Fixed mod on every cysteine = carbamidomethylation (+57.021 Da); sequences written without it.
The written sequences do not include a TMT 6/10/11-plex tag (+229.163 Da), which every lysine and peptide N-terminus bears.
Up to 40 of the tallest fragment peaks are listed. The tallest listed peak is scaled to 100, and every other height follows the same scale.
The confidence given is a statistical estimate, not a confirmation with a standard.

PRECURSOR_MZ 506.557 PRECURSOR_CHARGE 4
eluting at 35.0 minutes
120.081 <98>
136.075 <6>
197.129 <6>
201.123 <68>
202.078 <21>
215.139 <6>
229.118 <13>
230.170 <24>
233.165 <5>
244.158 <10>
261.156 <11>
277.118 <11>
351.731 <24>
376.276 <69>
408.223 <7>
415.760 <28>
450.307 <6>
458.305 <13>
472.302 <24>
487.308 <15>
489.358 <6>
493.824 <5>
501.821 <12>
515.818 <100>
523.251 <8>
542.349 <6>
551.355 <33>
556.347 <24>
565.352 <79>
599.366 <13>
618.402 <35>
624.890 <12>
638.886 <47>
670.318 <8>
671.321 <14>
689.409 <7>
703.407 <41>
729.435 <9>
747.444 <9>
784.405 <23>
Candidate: KDQISVFEIEK
Match confidence: 99%
Also possible: none close
Mods: only the fixed ones
Elemental formula: C84[13C]12H158N17[15N]3O26
Calculated mass: 2022.1970 Da
Explained intensity: 75%
Cleavages seen: 8 of 10
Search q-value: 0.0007
Order taken from the database: K1-D2, I9-E10
Fragment ions: y1 (376.276), y3 (618.402), y4 (747.444), b2 2+ (351.731), b3 2+ (415.760), b4 2+ (472.302), b5 2+ (515.818), b6 2+ (565.352), b7 2+ (638.886), b8 2+ (703.407), y2-H2O (487.308), y2-H2O 2+ (244.158), y4-H2O (729.435), b6-H2O 2+ (556.347), int IS (201.123), int FE (277.118), imm F (120.081), tag ion (230.170)

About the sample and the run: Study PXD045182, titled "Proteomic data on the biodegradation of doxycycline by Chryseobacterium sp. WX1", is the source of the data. Species: Chryseobacterium sp. P567. Experimental condition: strain: WX1; material: cells; time: 24 h; medium: doxycycline degradation medium. The proteins were cleaved with trypsin. MS/MS on Orbitrap Exploris 480, fragmentation by HCD.